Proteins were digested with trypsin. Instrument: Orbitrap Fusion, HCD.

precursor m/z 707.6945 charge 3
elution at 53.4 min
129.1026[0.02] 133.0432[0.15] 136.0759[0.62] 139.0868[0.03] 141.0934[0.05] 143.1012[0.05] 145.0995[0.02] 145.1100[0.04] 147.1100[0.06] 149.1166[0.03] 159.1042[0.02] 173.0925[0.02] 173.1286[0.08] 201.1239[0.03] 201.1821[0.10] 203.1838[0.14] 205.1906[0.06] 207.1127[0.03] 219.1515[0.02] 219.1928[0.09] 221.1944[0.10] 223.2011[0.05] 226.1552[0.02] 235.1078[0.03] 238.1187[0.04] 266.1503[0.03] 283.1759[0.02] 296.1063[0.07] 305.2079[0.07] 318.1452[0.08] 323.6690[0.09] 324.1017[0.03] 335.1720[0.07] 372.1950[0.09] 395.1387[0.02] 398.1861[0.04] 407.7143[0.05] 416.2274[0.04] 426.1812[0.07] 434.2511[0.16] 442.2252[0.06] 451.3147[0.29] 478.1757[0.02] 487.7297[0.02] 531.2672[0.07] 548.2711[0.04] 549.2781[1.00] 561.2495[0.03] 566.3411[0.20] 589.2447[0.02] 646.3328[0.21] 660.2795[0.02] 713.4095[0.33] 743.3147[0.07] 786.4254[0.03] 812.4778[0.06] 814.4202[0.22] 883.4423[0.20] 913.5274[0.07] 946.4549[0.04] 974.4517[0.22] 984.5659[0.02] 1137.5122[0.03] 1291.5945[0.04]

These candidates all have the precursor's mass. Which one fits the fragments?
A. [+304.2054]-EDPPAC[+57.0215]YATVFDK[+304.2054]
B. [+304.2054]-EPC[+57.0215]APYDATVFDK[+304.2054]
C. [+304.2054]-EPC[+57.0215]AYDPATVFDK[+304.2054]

Best fit: A
Match counts for b and y ions: 12 for A, 8 for B and 8 for C.

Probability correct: 99%
Ion assignments: C(cam) immonium (133.0432) | Y immonium (136.0759) | int. AT (173.0925) | int. TV-CO (173.1286) | int. TV (201.1239) | int. YA-CO (207.1127) | int. YA (235.1078) | int. PPA (266.1503) | int. C[+57.0215]Y-CO (296.1063) | int. C[+57.0215]Y (324.1017) | int. AC[+57.0215]Y (395.1387) | int. PPAC[+57.0215] (426.1812) | b1+ (434.2511) | y1+ (451.3147) | b2-H2O+ (531.2672) | b2+ (549.2781) | y2+ (566.3411) | int. PPAC[+57.0215]Y (589.2447) | b3+ (646.3328) | int. PPAC[+57.0215]YA (660.2795) | y3+ (713.4095) | a5+ (786.4254) | y4+ (812.4778) | b5+ (814.4202) | y5+ (913.5274) | a6+ (946.4549) | b6+ (974.4517) | y6+ (984.5659) | b7+ (1137.5122) | b9-H2O+ (1291.5945)